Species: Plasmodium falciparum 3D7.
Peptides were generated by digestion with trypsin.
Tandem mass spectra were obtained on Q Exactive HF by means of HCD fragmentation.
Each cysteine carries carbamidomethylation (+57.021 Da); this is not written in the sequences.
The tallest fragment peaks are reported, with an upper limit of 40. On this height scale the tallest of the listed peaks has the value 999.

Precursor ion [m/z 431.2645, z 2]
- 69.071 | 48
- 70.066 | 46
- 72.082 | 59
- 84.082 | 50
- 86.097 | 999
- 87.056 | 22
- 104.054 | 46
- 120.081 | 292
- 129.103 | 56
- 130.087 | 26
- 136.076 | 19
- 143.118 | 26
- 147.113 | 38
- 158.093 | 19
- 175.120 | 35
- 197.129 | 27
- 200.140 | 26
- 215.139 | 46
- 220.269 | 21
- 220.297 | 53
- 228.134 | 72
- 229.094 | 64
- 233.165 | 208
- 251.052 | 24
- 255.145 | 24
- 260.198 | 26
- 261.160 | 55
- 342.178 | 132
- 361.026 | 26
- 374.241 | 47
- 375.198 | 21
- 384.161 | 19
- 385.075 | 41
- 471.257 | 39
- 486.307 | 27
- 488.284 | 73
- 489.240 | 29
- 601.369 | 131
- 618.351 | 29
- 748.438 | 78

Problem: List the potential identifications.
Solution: IFINNIK - 0.95

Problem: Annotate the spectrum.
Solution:
  86.097 imm L/I
  120.081 imm F
  233.165 a2
  342.178 int. INN
  601.369 y5
  748.438 y6
  488.284 b4
  228.134 int. IN
  229.094 int. NN
  129.103 y1-H2O
  261.160 b2
  84.082 imm K-NH3
  374.241 b3
  471.257 b4-NH3
  147.113 y1
  130.087 y1-NH3
  260.198 y2
  200.140 int. IN-CO
  87.056 imm N

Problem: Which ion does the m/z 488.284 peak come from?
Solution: Ion: b4. m/z: 488.284. Corresponds to the first 4 residues (IFIN), charge 1+.

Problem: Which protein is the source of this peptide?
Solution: Merozoite surface protein 1 (MSP1, Q8I0U8), residues 472 to 478; the same sequence is also encoded elsewhere (other genes: 5).